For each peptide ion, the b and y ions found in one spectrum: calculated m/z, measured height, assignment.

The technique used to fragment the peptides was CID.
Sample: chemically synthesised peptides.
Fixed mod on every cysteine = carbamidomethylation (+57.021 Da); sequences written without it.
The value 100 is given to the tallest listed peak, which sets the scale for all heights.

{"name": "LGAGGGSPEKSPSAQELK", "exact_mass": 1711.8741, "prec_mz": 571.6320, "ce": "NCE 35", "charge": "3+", "peaks": [[171.113,5,"b2"],[195.123,1,"y3++"],[242.150,5,"b3"],[259.153,1,"y4++"],[260.197,4,"y2"],[299.171,2,"b4"],[338.187,1,"y6++"],[356.193,2,"b5"],[386.714,21,"y7++"],[389.239,1,"y3"],[413.214,1,"b6"],[427.722,1,"b10++"],[430.230,5,"y8++"],[471.238,7,"b11++"],[494.277,3,"y9++"],[500.246,3,"b7"],[517.298,1,"y4"],[519.764,6,"b12++"],[558.798,1,"y10++"],[563.280,3,"b13++"],[588.335,2,"y5"],[597.299,1,"b8"],[598.799,2,"b14++"],[607.325,9,"y11++"],[650.841,4,"y12++"],[662.828,1,"b15++"],[675.367,4,"y6"],[679.352,14,"y13++"],[707.862,32,"y14++"],[726.342,3,"b9"],[727.350,16,"b16++"],[736.373,83,"y15++"],[771.892,48,"y16++"],[772.420,81,"y7"],[783.892,3,"b17++"],[800.402,100,"y17++"],[854.437,4,"b10"],[859.452,5,"y8"],[941.469,6,"b11"],[987.547,1,"y9"],[1038.521,1,"b12"],[1116.589,1,"y10"],[1125.553,1,"b13"],[1196.591,1,"b14"],[1213.642,1,"y11"],[1414.717,1,"y14"],[1453.692,1,"b16"]]}

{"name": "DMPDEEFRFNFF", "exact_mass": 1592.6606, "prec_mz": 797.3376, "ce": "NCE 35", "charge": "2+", "peaks": [[247.075,1,"b2"],[313.155,5,"y2"],[344.127,1,"b3"],[427.198,1,"y3"],[439.221,1,"y6++"],[459.154,1,"b4"],[568.264,1,"y8++"],[574.266,4,"y4"],[584.242,1,"b9++"],[588.197,1,"b5"],[641.264,3,"b10++"],[674.304,100,"y10++"],[714.798,62,"b11++"],[717.240,4,"b6"],[730.367,7,"y5"],[739.824,3,"y11++"],[864.308,2,"b7"],[877.436,6,"y6"],[1006.478,3,"y7"],[1020.409,9,"b8"],[1135.521,1,"y8"],[1167.478,4,"b9"],[1250.548,1,"y9"],[1281.521,9,"b10"],[1347.600,3,"y10"],[1428.589,1,"b11"],[1478.641,1,"y11"]]}

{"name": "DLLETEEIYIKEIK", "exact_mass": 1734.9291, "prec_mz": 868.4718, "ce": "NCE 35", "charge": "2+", "peaks": [[260.197,9,"y2"],[342.202,10,"b3"],[389.239,26,"y3"],[453.787,14,"y7++"],[471.245,15,"b4"],[517.334,41,"y4"],[518.308,20,"y8++"],[572.293,15,"b5"],[630.419,44,"y5"],[633.353,31,"y10++"],[674.356,6,"b11++"],[697.874,57,"y11++"],[701.335,10,"b6"],[738.877,25,"b12++"],[754.416,99,"y12++"],[793.482,100,"y6"],[795.419,40,"b13++"],[810.958,35,"y13++"],[830.378,26,"b7"],[906.566,42,"y7"],[943.462,35,"b8"],[1035.609,44,"y8"],[1106.525,19,"b9"],[1164.651,38,"y9"],[1219.609,15,"b10"],[1265.699,83,"y10"],[1347.704,5,"b11"],[1394.741,40,"y11"],[1476.747,38,"b12"],[1507.825,6,"y12"],[1589.831,15,"b13"]]}

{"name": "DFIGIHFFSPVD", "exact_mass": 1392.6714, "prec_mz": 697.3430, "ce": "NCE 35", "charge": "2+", "peaks": [[233.113,1,"y2"],[263.103,4,"b2"],[330.166,23,"y3"],[342.179,1,"b6++"],[376.187,4,"b3"],[417.198,27,"y4"],[433.208,3,"b4"],[481.243,1,"y8++"],[489.248,1,"b8++"],[509.753,1,"y9++"],[546.292,5,"b5"],[564.266,5,"y5"],[566.295,15,"y10++"],[581.290,32,"b10++"],[630.824,100,"b11++"],[639.830,6,"y11++"],[683.351,5,"b6"],[711.335,2,"y6"],[830.420,3,"b7"],[848.394,12,"y7"],[961.478,2,"y8"],[977.488,48,"b8"],[1018.499,20,"y9"],[1064.520,65,"b9"],[1131.583,3,"y10"],[1161.573,1,"b10"],[1260.641,1,"b11"]]}

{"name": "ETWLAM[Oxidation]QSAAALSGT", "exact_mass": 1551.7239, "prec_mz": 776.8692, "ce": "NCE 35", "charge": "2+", "peaks": [[231.098,5,"b2"],[264.119,13,"y3"],[377.203,17,"y4"],[417.177,18,"b3"],[448.240,16,"y5"],[519.277,17,"y6"],[530.261,30,"b4"],[590.314,13,"y7"],[601.298,40,"b5"],[677.346,25,"y8"],[748.333,77,"b6"],[805.405,21,"y9"],[876.392,25,"b7"],[952.440,32,"y10"],[963.424,14,"b8"],[1023.478,30,"y11"],[1034.461,34,"b9"],[1105.498,44,"b10"],[1136.562,16,"y12"],[1176.535,62,"b11"],[1289.620,100,"b12"],[1376.651,6,"b13"],[1433.673,1,"b14"]]}

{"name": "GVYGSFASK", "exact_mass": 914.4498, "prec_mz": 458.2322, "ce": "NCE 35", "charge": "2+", "peaks": [[147.113,1,"y1"],[157.097,17,"b2"],[234.145,3,"y2"],[270.145,1,"y5++"],[305.182,1,"y3"],[320.160,13,"b3"],[377.182,4,"b4"],[380.187,90,"y7++"],[429.721,2,"y8++"],[452.250,4,"y4"],[464.214,1,"b5"],[539.282,6,"y5"],[596.304,36,"y6"],[611.282,1,"b6"],[682.320,3,"b7"],[759.367,100,"y7"],[769.352,2,"b8"]]}

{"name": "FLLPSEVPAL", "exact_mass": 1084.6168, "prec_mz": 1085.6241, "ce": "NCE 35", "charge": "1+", "peaks": [[374.244,1,"b3"],[399.260,2,"y4"],[471.297,3,"b4"],[528.303,1,"y5"],[558.329,2,"b5"],[687.371,9,"b6"],[712.388,30,"y7"],[786.440,100,"b7"],[825.472,10,"y8"],[883.492,2,"b8"],[954.529,10,"b9"]]}